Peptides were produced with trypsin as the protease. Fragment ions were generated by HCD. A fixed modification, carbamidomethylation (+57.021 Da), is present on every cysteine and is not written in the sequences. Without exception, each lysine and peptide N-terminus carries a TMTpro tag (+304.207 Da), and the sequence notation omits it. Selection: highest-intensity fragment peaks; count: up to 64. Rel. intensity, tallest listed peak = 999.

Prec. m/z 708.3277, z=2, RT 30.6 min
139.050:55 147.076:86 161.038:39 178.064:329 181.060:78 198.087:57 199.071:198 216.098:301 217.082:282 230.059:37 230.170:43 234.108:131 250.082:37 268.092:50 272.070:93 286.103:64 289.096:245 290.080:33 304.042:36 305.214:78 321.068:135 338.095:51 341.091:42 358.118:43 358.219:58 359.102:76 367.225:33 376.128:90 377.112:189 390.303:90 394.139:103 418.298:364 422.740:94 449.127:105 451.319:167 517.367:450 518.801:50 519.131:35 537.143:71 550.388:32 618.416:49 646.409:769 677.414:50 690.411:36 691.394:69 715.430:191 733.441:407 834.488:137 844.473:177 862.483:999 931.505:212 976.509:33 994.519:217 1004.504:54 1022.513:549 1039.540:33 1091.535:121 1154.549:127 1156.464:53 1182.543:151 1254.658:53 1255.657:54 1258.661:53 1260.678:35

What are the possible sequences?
{"LVESECCQS": "very high"}

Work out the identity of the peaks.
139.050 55 ?
147.076 86 ?
161.038 39 ?
178.064 329 ?
181.060 78 ?
198.087 57 ?
199.071 198 ?
216.098 301 y2-H2O
217.082 282 y2-NH3
230.059 37 ?
230.170 43 ?
234.108 131 y2
250.082 37 ?
268.092 50 ?
272.070 93 int EC-H2O
286.103 64 ?
289.096 245 int CQ
290.080 33 int EC
304.042 36 ?
305.214 78 intact tag
321.068 135 int CC
338.095 51 ?
341.091 42 ?
358.118 43 ?
358.219 58 ?
359.102 76 ?
367.225 33 ?
376.128 90 y3-H2O
377.112 189 y3-NH3
390.303 90 a1
394.139 103 y3
418.298 364 b1
422.740 94 ?
449.127 105 int CCQ
451.319 167 ?
517.367 450 b2
518.801 50 ?
519.131 35 ?
537.143 71 y4-NH3
550.388 32 ?
618.416 49 a3
646.409 769 b3
677.414 50 ?
690.411 36 ?
691.394 69 ?
715.430 191 b4-H2O
733.441 407 b4
834.488 137 a5
844.473 177 b5-H2O
862.483 999 b5
931.505 212 ?
976.509 33 ?
994.519 217 a6
1004.504 54 b6-H2O
1022.513 549 b6
1039.540 33 ?
1091.535 121 ?
1154.549 127 a7
1156.464 53 ?
1182.543 151 b7
1254.658 53 ?
1255.657 54 ?
1258.661 53 ?
1260.678 35 ?

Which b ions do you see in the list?
b1, b2, b3, b4, b5, b6 and b7.

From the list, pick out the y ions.
y2 and y3.

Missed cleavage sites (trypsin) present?
Missed sites: 0.

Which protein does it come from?
Thioredoxin domain-containing protein 17 (Txndc17, Q9CQM5), residues 105 to 113.